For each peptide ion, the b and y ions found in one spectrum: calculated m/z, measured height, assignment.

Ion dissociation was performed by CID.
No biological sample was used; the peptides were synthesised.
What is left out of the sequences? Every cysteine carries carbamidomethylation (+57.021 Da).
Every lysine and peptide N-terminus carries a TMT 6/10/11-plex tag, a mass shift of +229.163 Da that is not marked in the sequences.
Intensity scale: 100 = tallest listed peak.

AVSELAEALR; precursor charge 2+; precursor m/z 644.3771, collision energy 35
288.2030=4 = y2
301.2073=45 = b1
359.2401=69 = y3
400.2757=56 = b2
401.2269=8 = y7^2+
487.3078=15 = b3
488.2827=10 = y4
559.3198=14 = y5
616.3503=69 = b4
672.4039=55 = y6
729.4344=53 = b5
800.4716=48 = b6
801.4465=26 = y7
888.4785=70 = y8
929.5141=100 = b7
987.5469=57 = y9
1000.5513=60 = b8
1113.6353=28 = b9

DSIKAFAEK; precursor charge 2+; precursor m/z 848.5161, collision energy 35
345.1971=4 = b1
376.2757=8 = y1
432.2292=2 = b2
505.3183=4 = y2
545.3132=1 = b3
576.3555=10 = y3
596.3605=2 = b7^2+
632.9051=3 = y7^2+
660.8818=4 = b8^2+
676.4211=100 = y8^2+
723.4238=6 = y4
794.4610=9 = y5
902.5712=6 = b4
973.6083=4 = b5
1120.6766=5 = b6
1151.7189=4 = y6
1191.7137=3 = b7
1264.8030=2 = y7
1320.7563=7 = b8
1351.8350=5 = y8

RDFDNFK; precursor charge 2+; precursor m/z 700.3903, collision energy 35
376.2757=17 = y1
376.7107=2 = y4^2+
386.2713=11 = b1
450.2448=2 = y5^2+
501.2982=13 = b2
507.7583=1 = y6^2+
512.7561=1 = b6^2+
523.3442=7 = y2
637.3871=100 = y3
648.3667=4 = b3
752.4140=3 = y4
763.3936=92 = b4
877.4365=6 = b5
899.4824=16 = y5
1014.5094=20 = y6
1024.5050=5 = b6

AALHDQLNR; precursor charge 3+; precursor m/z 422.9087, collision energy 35
175.1190=6 = y1
289.1619=11 = y2
301.2073=2 = b1
311.6974=42 = b4^2+
369.2108=48 = b5^2+
372.2444=18 = b2
391.6988=32 = y6^2+
402.2459=21 = y3
433.2401=27 = b6^2+
448.2408=4 = y7^2+
483.7594=1 = y8^2+
485.3285=100 = b3
489.7821=13 = b7^2+
530.3045=37 = y4
546.8036=15 = b8^2+
622.3874=4 = b4
645.3315=74 = y5
737.4144=2 = b5
782.3904=2 = y6

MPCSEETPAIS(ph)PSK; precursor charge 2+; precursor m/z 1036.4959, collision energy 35
361.2107=19 = b1
376.2757=17 = y1
463.3078=7 = y2
560.3605=100 = y3
618.2941=3 = b3
705.3261=5 = b4
727.3589=8 = y4
807.8678=43 = y12^2+
834.3687=14 = b5
840.4429=4 = y5
856.3942=16 = y13^2+
911.4800=28 = y6
963.4113=34 = b6
1008.5328=28 = y7
1064.4590=51 = b7
1109.5806=4 = y8
1161.5117=2 = b8
1232.5488=12 = b9
1238.6230=1 = y9
1345.6329=25 = b10
1512.6313=2 = b11
1614.7284=19 = y12
1696.7161=2 = b13
1711.7811=9 = y13

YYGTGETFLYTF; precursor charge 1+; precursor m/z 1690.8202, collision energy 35
556.2969=5 = b2
613.3184=4 = b3
714.3660=7 = b4
771.3875=6 = b5
900.4301=27 = b6
1001.4777=28 = b7
1148.5461=54 = b8
1261.6302=100 = b9
1298.5940=3 = y11
1424.6936=87 = b10
1525.7412=38 = b11

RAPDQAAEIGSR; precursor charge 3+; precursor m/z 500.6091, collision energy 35
175.1190=2 = y1
193.6393=2 = b1^2+
229.1579=2 = b2^2+
277.6842=1 = b3^2+
319.1725=3 = y3
335.1977=100 = b4^2+
399.2270=6 = b5^2+
432.2565=17 = y4
434.7455=5 = b6^2+
470.2641=7 = b7^2+
473.7331=2 = y9^2+
534.7854=23 = b8^2+
561.2991=5 = y5
591.3275=6 = b9^2+
619.8382=9 = b10^2+
632.3362=8 = y6
663.3542=8 = b11^2+
669.3881=2 = b4
703.3734=5 = y7
831.4319=36 = y8
1043.5116=1 = y10